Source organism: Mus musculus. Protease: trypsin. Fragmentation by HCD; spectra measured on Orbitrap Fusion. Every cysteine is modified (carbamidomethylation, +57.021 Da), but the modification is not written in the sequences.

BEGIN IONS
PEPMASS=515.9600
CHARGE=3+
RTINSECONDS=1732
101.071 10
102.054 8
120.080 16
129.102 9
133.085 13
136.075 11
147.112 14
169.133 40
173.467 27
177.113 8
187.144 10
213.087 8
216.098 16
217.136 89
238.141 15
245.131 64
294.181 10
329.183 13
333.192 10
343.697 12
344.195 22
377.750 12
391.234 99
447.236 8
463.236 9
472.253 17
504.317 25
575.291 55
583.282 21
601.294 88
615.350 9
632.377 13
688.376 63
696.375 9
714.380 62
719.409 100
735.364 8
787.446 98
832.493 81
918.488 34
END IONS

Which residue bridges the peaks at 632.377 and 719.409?
That is a gap of 87.032, so it matches serine (S) (residue mass 87.032).

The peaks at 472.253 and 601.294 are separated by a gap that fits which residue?
The peaks are 129.041 apart, matching glutamate (E) with residue mass 129.043.

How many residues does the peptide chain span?
12 residues in total.

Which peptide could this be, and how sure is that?
1. K(gg)TQEILSQLPFK - confident, 99%

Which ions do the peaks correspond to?
ion	m/z
imm Q	101.071
imm E	102.054
imm F	120.080
y1-H2O	129.102
y1	147.112
SQ internal	216.098
y2	294.181
LSQ internal	329.183
b2	344.195
y3	391.234
b3	472.253
y4	504.317
b4-H2O	583.282
b4	601.294
y5-NH3	615.350
y5	632.377
b5	714.380
y6	719.409
y7	832.493

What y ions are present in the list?
y1, y2, y3, y4, y5, y6 and y7.

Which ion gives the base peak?
m/z 719.409 is due to y6, that is, the last 6 residues (SQLPFK), charge 1+.

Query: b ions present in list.
b2, b3, b4 and b5.